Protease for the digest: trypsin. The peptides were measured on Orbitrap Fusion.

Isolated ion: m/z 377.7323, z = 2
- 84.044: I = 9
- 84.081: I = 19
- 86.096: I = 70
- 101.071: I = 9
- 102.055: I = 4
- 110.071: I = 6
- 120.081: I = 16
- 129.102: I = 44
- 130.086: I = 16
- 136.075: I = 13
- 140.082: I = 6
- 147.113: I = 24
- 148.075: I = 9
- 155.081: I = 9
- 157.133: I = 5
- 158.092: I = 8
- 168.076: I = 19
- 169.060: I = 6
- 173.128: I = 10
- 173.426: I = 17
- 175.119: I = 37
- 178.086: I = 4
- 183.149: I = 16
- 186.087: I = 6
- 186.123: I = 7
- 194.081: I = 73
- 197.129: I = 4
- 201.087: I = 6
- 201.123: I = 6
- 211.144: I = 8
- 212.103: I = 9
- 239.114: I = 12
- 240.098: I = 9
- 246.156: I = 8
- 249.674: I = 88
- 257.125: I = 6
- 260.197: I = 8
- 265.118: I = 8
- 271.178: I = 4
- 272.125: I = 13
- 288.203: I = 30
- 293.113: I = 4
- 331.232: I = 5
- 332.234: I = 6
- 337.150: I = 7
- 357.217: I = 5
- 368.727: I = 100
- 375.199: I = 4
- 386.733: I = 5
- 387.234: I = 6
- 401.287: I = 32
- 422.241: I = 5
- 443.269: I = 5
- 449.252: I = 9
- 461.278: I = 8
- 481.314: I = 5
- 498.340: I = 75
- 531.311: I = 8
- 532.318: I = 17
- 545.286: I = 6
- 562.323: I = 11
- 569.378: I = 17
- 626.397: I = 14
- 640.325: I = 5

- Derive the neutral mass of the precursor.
  753.450 Da, which is the difference m/z − 1.00728 multiplied by 2.

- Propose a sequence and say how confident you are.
  QGAPLIR (confident, 99%)

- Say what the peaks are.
  y1 = 175.119; y2 = 288.203; y3 = 401.287; y4 = 498.340; y4²⁺ = 249.674; y5 = 569.378; y6 = 626.397; b2 = 186.087; b3 = 257.125; y2-NH3 = 271.178; y4-NH3 = 481.314; b2-H2O = 168.076; b2-NH3 = 169.060; b3-H2O = 239.114; b3-NH3 = 240.098; b4-NH3 = 337.150; b5-H2O = 449.252; a1 = 101.071; a2 = 158.092; precursor-H2O²⁺ = 368.727; internal PL-CO = 183.149; internal PL = 211.144; Imm-Q-NH3 = 84.044; Imm-L/I = 86.096

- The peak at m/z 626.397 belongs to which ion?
  m/z 626.397, ion y6, the last 6 residues (GAPLIR), charge 1+.

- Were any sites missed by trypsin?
  None.

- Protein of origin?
  Phenylacetate-coenzyme A ligase (CLOSTASPAR_00461, C0CU12, [Clostridium] asparagiforme), residues 275 to 281.